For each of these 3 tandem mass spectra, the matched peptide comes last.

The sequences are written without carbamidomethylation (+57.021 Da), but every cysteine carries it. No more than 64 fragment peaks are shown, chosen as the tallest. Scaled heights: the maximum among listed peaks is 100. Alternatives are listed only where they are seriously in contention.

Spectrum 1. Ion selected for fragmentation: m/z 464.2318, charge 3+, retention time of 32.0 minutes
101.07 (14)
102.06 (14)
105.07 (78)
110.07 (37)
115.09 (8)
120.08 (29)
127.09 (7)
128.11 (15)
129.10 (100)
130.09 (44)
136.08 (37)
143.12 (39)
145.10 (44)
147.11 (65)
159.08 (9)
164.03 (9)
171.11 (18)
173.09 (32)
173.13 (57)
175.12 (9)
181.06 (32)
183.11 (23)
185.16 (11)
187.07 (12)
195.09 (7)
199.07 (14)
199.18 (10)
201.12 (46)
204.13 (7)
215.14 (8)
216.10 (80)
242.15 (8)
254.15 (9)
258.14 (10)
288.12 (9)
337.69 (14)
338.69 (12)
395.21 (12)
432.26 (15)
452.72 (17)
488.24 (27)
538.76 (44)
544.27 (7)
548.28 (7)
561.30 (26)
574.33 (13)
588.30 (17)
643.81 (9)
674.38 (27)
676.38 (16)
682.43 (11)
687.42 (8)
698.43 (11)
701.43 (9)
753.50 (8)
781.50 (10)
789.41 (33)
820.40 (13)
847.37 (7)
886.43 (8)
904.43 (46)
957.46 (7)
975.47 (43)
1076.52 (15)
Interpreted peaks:
129.10,y1-H2O
216.10,b2
147.11,y1
173.13,int. VT-CO
201.12,int. VT
904.43,y7
538.76,y9 2+
145.10,int. TA-CO
130.09,y1-NH3
975.47,y8
789.41,y6
173.09,int. TA
488.24,y8 2+
674.38,y5
561.30,y4
183.11,int. VT-H2O
452.72,y7 2+
588.30,y10 2+
1076.52,y9
432.26,y3
101.07,Imm-Q
199.07,b2-NH3
337.69,y5 2+
102.06,Imm-E
395.21,y6 2+
187.07,int. AD
258.14,y2-H2O
288.12,int. TAD
159.08,int. AD-CO
643.81,y11-NH3 2+
886.43,y7-H2O
544.27,y4-NH3
957.46,y8-H2O
Candidate sequences:
1. SQVTADDLEREK, probability 99%
Elemental formula: C56H95N17O24 | Calculated mass: 1389.6736 Da | Cleavages seen: 9 of 11 | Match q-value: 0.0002

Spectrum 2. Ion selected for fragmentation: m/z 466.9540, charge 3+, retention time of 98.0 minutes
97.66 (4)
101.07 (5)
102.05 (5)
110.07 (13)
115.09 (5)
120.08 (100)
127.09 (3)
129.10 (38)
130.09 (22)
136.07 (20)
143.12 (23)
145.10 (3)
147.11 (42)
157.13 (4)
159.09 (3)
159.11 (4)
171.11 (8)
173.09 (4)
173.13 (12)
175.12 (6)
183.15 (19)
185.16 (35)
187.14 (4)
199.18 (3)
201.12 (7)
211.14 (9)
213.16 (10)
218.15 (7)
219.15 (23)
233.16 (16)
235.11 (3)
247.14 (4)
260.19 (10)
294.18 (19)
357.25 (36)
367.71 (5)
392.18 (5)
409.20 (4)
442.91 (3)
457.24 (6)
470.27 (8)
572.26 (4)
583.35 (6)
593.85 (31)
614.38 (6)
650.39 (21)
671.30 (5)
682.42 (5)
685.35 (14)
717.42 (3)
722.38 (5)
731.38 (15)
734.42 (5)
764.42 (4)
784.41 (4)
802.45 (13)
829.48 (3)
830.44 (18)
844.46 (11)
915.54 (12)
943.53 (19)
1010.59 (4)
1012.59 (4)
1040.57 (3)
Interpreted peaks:
120.08,Imm-F
147.11,y1
129.10,y1-H2O
357.25,y3
185.16,a2
593.85,y10 2+
130.09,y1-NH3
650.39,y11 2+
943.53,b8
183.15,int. PI-CO
915.54,a8
260.19,y2
213.16,b2
211.14,int. PI
470.27,int. VRVD
682.42,b6
829.48,b7
Candidate sequences:
1. VLVRVDFNVPIK, probability 99%
Elemental formula: C66H111N17O16 | Calculated mass: 1397.8395 Da | Cleavages seen: 8 of 11 | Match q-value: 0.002

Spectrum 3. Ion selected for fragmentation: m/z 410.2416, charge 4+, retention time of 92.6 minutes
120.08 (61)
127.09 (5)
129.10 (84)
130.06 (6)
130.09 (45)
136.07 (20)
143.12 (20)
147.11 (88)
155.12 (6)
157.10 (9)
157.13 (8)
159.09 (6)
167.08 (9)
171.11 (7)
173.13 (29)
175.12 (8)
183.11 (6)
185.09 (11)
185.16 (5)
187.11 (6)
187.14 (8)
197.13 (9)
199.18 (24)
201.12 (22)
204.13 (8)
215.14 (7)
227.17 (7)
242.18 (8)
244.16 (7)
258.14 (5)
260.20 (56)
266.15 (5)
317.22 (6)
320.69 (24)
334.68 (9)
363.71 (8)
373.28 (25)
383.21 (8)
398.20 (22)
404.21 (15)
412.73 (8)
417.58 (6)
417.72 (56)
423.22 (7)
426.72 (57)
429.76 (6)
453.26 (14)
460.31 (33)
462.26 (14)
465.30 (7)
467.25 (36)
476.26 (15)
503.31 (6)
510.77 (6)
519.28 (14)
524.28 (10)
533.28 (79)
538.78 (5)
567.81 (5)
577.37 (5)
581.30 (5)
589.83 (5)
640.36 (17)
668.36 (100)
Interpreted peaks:
668.36,b6
147.11,y1
129.10,y1-H2O
533.28,b10 2+
120.08,Imm-F
426.72,b8 2+
260.20,y2
417.72,b8-H2O 2+
130.09,y1-NH3
467.25,b9-H2O 2+
460.31,y4
173.13,int. LS-CO
373.28,y3
199.18,int. IL-CO
398.20,int. PSVN
201.12,int. LS
143.12,int. GL-CO
640.36,a6
476.26,b9 2+
185.09,int. PS
524.28,b10-H2O 2+
167.08,int. PS-H2O
334.68,b6 2+
157.10,int. PS-CO
383.21,b7 2+
187.14,y3 2+
242.18,y2-H2O
171.11,int. GL
227.17,int. IL
183.11,int. LS-H2O
187.11,int. SV
589.83,b11 2+
Candidate sequences:
1. GGLRFHPSVNLSILK, probability 99%
Elemental formula: C75H124N22O19 | Calculated mass: 1636.9413 Da | Cleavages seen: 9 of 14 | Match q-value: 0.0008

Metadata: Digestion protease: trypsin. Setup: Q Exactive Plus, HCD.